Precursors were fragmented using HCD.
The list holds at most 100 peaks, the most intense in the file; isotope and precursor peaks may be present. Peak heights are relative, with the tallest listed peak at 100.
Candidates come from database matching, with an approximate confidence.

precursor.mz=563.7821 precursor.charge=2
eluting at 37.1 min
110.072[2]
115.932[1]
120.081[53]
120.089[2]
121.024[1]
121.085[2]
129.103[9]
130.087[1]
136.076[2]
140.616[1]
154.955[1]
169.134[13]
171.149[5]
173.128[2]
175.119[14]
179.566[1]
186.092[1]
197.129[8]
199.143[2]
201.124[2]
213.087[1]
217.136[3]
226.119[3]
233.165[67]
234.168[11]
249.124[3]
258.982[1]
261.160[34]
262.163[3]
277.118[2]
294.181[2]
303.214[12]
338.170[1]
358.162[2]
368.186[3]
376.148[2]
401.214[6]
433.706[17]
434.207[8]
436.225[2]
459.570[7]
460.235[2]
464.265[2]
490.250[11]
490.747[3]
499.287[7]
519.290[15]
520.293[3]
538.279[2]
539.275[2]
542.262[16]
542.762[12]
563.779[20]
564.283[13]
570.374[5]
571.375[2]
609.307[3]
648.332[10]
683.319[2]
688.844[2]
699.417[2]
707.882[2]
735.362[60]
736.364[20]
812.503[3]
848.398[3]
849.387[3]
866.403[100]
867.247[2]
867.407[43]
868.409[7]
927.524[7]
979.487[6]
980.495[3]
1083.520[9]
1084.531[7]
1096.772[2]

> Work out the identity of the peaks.
175.12 → y1
303.21 → y2
519.29 → y4
648.33 → y5
735.36 → y6
368.19 → y6(2+)
866.40 → y7
433.71 → y7(2+)
979.49 → y8
490.25 → y8(2+)
261.16 → b2
848.40 → y7-H2O
233.17 → a2
563.78 → parent(2+)
120.08 → imm F
121.09 → imm F iso1
234.17 → a2 iso1
262.16 → b2 iso1
434.21 → y7(2+) iso1
520.29 → y4 iso1
564.28 → parent(2+) iso1
736.36 → y6 iso1
867.41 → y7 iso1
868.41 → y7 iso2
980.50 → y8 iso1

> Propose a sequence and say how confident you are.
* FLMSESEKR (99%)

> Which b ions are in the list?
b2.

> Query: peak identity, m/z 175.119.
m/z 175.119: y1, the last residue (R), charge 1+.

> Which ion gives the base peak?
The identity of the m/z 866.403 peak is y7: the last 7 residues (MSESEKR), charge 1+.

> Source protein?
Probable ATP-dependent RNA helicase DDX23 (DDX23, Q9BUQ8), residues 644 to 652.